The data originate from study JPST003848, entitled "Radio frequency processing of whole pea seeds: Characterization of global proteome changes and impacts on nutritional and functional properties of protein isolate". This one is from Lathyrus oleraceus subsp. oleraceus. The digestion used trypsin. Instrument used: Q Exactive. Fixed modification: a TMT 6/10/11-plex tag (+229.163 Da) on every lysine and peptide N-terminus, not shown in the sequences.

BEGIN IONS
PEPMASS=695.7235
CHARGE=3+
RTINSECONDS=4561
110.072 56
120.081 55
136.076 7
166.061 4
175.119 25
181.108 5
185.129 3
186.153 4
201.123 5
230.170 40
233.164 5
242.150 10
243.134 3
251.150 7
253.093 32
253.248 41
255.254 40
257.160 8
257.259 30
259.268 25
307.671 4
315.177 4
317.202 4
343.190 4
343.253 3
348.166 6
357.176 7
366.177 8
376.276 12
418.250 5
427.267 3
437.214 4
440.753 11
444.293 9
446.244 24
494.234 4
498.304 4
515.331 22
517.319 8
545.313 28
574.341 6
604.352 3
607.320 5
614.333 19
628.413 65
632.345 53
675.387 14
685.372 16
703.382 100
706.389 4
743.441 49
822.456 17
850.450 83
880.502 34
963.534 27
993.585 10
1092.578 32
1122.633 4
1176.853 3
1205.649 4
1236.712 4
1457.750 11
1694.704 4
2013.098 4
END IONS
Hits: {"SEVSAFLEIHDIAGLVR": "high"}
Modifications: only the fixed ones
Mass error: +0.9 ppm
Matched intensity: 80%
Protein's organism: Pisum sativum
Neutral mass: 2084.149 Da
Residues the ladder does not order: G14-V16
Fragment annotation: H immonium (110.072) | F immonium (120.081) | y1+ (175.119) | int(IA) (185.129) | whole tag (230.170) | int(IAG) (242.150) | int(LE) (243.134) | int(IH) (251.150) | int(HD) (253.093) | y2-NH3+ (257.160) | b1+ (317.202) | int(DIAG) (357.176) | int(IHD) (366.177) | a2+ (418.250) | y4-NH3+ (427.267) | int(HDIA) (437.214) | y8++ (440.753) | y4+ (444.293) | b2+ (446.244) | y5-NH3+ (498.304) | y5+ (515.331) | a3+ (517.319) | b3+ (545.313) | a4+ (604.352) | b4-H2O+ (614.333) | y6+ (628.413) | b4+ (632.345) | a5+ (675.387) | b5-H2O+ (685.372) | b5+ (703.382) | y7+ (743.441) | a6+ (822.456) | b6+ (850.450) | y8+ (880.502) | b7+ (963.534) | y9+ (993.585) | b8+ (1092.578) | y10+ (1122.633) | b11+ (1457.750)